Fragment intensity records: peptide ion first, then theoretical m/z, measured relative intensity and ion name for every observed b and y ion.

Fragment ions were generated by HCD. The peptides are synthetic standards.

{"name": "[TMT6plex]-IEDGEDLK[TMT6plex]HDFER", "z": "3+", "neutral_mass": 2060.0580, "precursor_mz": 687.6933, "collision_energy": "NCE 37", "mz": [587.32, 451.23, 175.12, 737.88, 888.41, 805.92, 943.98, 679.88, 343.25, 472.30, 703.32, 859.91, 773.39, 566.26, 644.85, 748.41, 795.39, 1001.50, 304.16, 530.79, 644.35, 879.46, 1060.57, 1173.66, 1474.75], "RelativeIntensity": [999, 745, 610, 440, 440, 423, 288, 271, 220, 135, 135, 135, 102, 85, 85, 68, 68, 68, 51, 51, 51, 51, 34, 34, 17], "label": ["b3", "y3", "y1", "y10(2+)", "b6", "b10(2+)", "b12(2+)", "b8(2+)", "b1", "b2", "y5", "y12(2+)", "b5", "y4", "y8(2+)", "b9(2+)", "y11(2+)", "b7", "y2", "y6(2+)", "b4", "b11(2+)", "y6", "y7", "y10"]}

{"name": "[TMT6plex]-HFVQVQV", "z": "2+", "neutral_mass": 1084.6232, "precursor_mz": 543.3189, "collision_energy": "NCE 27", "mz": [371.22, 484.78, 741.42, 420.75, 840.49, 613.37, 246.14, 514.30, 345.21, 367.23, 473.27, 968.55, 118.09], "RelativeIntensity": [999, 400, 390, 360, 360, 270, 190, 90, 70, 50, 20, 20, 10], "label": ["b4(2+)", "b6(2+)", "b4", "b5(2+)", "b5", "b3", "y2", "b2", "y3", "b1", "y4", "b6", "y1"]}

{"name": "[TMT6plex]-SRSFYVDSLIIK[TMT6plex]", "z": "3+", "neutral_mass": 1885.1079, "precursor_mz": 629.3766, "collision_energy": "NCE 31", "mz": [542.78, 489.36, 642.84, 699.38, 602.44, 586.30, 802.56, 376.28, 1284.68, 755.93, 485.27, 917.59, 715.53, 1171.59, 1084.56, 435.74, 1397.76, 280.67, 969.54, 237.16, 245.18, 870.47, 301.73, 354.21, 1016.66], "RelativeIntensity": [999, 689, 589, 430, 420, 380, 370, 360, 110, 100, 90, 90, 80, 80, 50, 40, 40, 30, 30, 20, 20, 20, 10, 10, 10], "label": ["b7(2+)", "y2", "b9(2+)", "b10(2+)", "y3", "b8(2+)", "y5", "y1", "b9", "b11(2+)", "b6(2+)", "y6", "y4", "b8", "b7", "b5(2+)", "b10", "b3(2+)", "b6", "b2(2+)", "y2(2+)", "b5", "y3(2+)", "b4(2+)", "y7"]}

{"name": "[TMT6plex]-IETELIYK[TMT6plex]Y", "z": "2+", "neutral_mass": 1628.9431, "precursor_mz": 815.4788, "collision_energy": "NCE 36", "mz": [815.47, 702.39, 928.57, 472.30, 539.34, 343.25, 724.94, 1287.70, 1091.62, 573.34, 1158.66, 1057.61, 529.31], "RelativeIntensity": [999, 322, 184, 100, 100, 84, 74, 52, 45, 42, 39, 23, 6], "label": ["b5", "b4", "y5", "b2", "y2", "b1", "b8(2+)", "y8", "b7", "b3", "y7", "y6", "y6(2+)"]}

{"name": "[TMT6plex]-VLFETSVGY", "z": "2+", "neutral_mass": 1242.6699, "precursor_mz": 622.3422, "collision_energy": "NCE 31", "mz": [906.51, 718.43, 819.48, 589.39, 239.10, 182.08, 442.32, 1005.58, 1062.60, 329.24, 338.17], "RelativeIntensity": [999, 549, 439, 417, 384, 373, 296, 198, 198, 88, 44], "label": ["b6", "b4", "b5", "b3", "y2", "y1", "b2", "b7", "b8", "b1", "y3"]}

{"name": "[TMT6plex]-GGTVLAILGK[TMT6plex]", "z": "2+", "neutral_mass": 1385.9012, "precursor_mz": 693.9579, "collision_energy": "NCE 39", "mz": [433.30, 728.45, 546.38, 544.33, 657.41, 445.26, 841.53, 730.50, 376.28, 659.47, 843.59, 287.19, 954.62, 344.21, 942.65, 1011.64, 1100.72, 1043.70], "RelativeIntensity": [999, 899, 769, 759, 699, 619, 470, 420, 410, 380, 260, 220, 220, 200, 80, 50, 30, 20], "label": ["y2", "b6", "y3", "b4", "b5", "b3", "b7", "y5", "y1", "y4", "y6", "b1", "b8", "b2", "y7", "b9", "y9", "y8"]}

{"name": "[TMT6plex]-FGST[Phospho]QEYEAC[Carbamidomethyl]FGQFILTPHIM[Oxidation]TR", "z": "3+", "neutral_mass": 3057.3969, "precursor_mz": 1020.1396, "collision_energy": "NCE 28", "mz": [770.40, 984.53, 871.45, 959.41, 1097.61, 385.70, 1322.55, 1244.68, 1251.51, 1122.47, 1482.58, 436.23, 492.77, 337.18, 622.84, 549.31, 276.17, 423.20, 536.29, 702.31, 904.45, 1372.74, 1429.76, 1686.67, 175.12, 377.24, 673.35, 434.26], "RelativeIntensity": [999, 579, 480, 370, 340, 290, 290, 230, 220, 200, 160, 110, 110, 90, 90, 80, 70, 70, 60, 60, 60, 60, 60, 60, 50, 50, 50, 40], "label": ["y6", "y8", "y7", "b6", "y9", "y6(2+)", "b9", "y10", "b8", "b7", "b10", "y7(2+)", "y8(2+)", "y5(2+)", "y10(2+)", "y9(2+)", "y2", "y3", "y4", "b4", "y15(2+)", "y11", "y12", "b12", "y1", "b1", "y5", "b2"]}

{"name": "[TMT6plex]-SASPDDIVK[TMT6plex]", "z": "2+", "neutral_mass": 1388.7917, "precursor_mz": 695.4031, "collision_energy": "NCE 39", "mz": [802.38, 317.20, 376.28, 388.24, 475.27, 475.34, 588.43, 687.35, 703.46, 1014.53, 1002.57, 818.48, 458.27, 1073.60], "RelativeIntensity": [999, 919, 799, 699, 589, 370, 340, 280, 180, 50, 40, 30, 20, 20], "label": ["b6", "b1", "y1", "b2", "b3", "y2", "y3", "b5", "y4", "b8", "y7", "y5", "y6(2+)", "y8"]}

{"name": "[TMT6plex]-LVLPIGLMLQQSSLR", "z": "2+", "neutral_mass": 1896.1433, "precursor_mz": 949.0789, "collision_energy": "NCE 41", "mz": [343.25, 442.32, 555.41, 175.12, 1342.75, 822.57, 288.20, 462.27, 1132.61, 375.24, 590.33, 935.65, 1455.84, 718.38, 765.54, 831.47, 962.51, 1245.70, 652.46, 1066.69, 1554.90], "RelativeIntensity": [999, 609, 230, 190, 110, 70, 40, 40, 40, 30, 30, 30, 30, 20, 20, 20, 20, 20, 10, 10, 10], "label": ["b1", "b2", "b3", "y1", "y12", "b6", "y2", "y4", "y10", "y3", "y5", "b7", "y13", "y6", "b5", "y7", "y8", "y11", "b4", "b8", "y14"]}